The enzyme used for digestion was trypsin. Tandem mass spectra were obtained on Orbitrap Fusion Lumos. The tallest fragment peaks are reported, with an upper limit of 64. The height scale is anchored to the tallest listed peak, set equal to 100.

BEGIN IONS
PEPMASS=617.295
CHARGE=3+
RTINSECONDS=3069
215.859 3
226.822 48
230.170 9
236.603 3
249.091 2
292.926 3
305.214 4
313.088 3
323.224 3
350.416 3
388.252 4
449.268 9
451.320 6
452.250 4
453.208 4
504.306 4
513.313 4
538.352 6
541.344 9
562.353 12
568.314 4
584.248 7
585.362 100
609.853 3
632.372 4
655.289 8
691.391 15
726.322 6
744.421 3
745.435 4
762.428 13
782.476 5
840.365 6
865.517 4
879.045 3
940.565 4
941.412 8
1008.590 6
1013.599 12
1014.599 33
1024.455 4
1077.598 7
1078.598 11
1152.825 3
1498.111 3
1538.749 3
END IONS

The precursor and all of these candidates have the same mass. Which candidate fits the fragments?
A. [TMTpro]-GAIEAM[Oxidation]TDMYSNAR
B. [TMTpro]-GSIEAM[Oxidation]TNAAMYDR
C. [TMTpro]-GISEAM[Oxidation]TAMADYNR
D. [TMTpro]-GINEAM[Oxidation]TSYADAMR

The answer is B, [TMTpro]-GSIEAM[Oxidation]TNAAMYDR. Matched b and y ion counts: 0 for A, 10 for B, 5 for C and 1 for D.

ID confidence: almost certain
Fragment ions: y3 at 453.208 | y4 at 584.248 | y5 at 655.289 | y6 at 726.322 | y7 at 840.365 | y8 at 941.412 | b2 at 449.268 | b3 at 562.353 | b4 at 691.391 | b5 at 762.428 | y9-CH4SO at 1024.455 | b5-H2O at 744.421 | whole tag at 305.214